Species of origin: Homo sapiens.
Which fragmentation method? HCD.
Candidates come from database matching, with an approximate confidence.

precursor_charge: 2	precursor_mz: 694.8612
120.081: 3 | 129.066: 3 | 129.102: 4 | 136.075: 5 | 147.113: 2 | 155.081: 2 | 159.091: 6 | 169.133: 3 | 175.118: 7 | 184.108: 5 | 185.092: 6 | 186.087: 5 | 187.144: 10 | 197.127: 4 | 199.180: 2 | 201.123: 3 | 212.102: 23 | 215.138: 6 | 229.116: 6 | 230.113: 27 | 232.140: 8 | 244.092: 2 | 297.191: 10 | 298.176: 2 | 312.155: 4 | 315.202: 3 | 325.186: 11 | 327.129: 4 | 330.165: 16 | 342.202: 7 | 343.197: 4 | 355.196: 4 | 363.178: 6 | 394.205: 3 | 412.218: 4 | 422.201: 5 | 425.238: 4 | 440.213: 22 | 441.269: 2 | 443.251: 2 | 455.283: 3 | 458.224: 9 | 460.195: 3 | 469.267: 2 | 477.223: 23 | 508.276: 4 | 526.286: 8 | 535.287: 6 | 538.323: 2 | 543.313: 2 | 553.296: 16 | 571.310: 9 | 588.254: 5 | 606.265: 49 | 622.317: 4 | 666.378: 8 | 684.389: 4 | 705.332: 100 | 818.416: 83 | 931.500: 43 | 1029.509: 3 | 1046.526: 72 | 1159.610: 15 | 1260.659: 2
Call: GATLDLLVENMGR 99%
Mods: none
Chemical formula: C58H101N17O20S
Theoretical neutral mass: 1387.7129 Da
Mass error: -3.7 ppm
Precursor neutral mass: 1387.708 Da
Explained peaks:
b2: 129.066
y1: 175.118
internal TL-CO: 187.144
internal TL-H2O: 197.127
internal LD-CO: 201.123
b3-H2O: 212.102
internal TL: 215.138
internal LD: 229.116
b3: 230.113
y2: 232.140
internal EN: 244.092
internal TLD-H2O: 312.155
a4: 315.202
b4-H2O: 325.186
internal TLD: 330.165
internal LDL: 342.202
b4: 343.197
y3: 363.178
b5-H2O: 440.213
internal DLLV: 441.269
internal TLDL: 443.251
internal LDLL: 455.283
b5: 458.224
y4-NH3: 460.195
y4: 477.223
a6: 543.313
b6-H2O: 553.296
b6: 571.310
y5-H2O: 588.254
y5: 606.265
y11-NH3^2+: 622.317
b7-H2O: 666.378
b7: 684.389
y6: 705.332
y7: 818.416
y8: 931.500
y9-NH3: 1029.509
y9: 1046.526
y10: 1159.610
y11: 1260.659